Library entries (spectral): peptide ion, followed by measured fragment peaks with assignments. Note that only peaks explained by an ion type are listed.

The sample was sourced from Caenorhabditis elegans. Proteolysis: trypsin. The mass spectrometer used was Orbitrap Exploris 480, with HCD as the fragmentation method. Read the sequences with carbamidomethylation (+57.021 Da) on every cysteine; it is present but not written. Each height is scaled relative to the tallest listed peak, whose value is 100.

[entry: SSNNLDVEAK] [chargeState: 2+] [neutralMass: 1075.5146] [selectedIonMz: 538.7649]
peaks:
Peak: 561.284 / 100 [y5]
Peak: 147.076 / 69 [a2]
Peak: 218.149 / 68 [y2]
Peak: 674.367 / 59 [y6]
Peak: 788.410 / 57 [y7]
Peak: 902.453 / 53 [y8]
Peak: 175.070 / 49 [b2]
Peak: 446.258 / 45 [y4]
Peak: 347.191 / 37 [y3]
Peak: 147.112 / 31 [y1]
Peak: 129.101 / 29 [y1-H2O]
Peak: 329.180 / 26 [y3-H2O]
Peak: 885.425 / 23 [y8-NH3]
Peak: 229.092 / 22 [internal NN]
Peak: 202.082 / 15 [internal SN]
Peak: 386.128 / 15 [b4-NH3]
Peak: 130.086 / 15 [y1-NH3]
Peak: 403.154 / 13 [b4]
Peak: 157.060 / 12 [b2-H2O]
Peak: 184.071 / 11 [internal SN-H2O]
Peak: 771.386 / 10 [y7-NH3]
Peak: 499.217 / 10 [b5-NH3]
Peak: 200.138 / 9 [y2-H2O]
Peak: 972.465 / 8 [y9-NH3]
Peak: 516.239 / 7 [b5]
Probability: 0.99

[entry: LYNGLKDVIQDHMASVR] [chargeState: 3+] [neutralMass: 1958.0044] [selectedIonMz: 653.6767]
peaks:
Peak: 136.075 / 100 [immonium Y]
Peak: 249.159 / 75 [a2]
Peak: 841.924 / 55 [y15++]
Peak: 700.359 / 51 [y6]
Peak: 815.379 / 41 [y7]
Peak: 561.624 / 33 [y15+++]
Peak: 616.311 / 33 [y16+++ iso1]
Peak: 699.859 / 31 [y12++]
Peak: 563.293 / 29 [y5]
Peak: 350.679 / 23 [y6++]
Peak: 943.443 / 22 [y8]
Peak: 432.256 / 22 [y4]
Peak: 784.908 / 20 [y14++]
Peak: 175.118 / 18 [y1]
Peak: 833.416 / 18 [y15-NH3++]
Peak: 615.977 / 17 [y16+++]
Peak: 1056.521 / 17 [y9]
Peak: 1259.659 / 16 [b11]
Peak: 786.414 / 15 [b7-H2O]
Peak: 277.154 / 14 [b2]
Probability: 0.99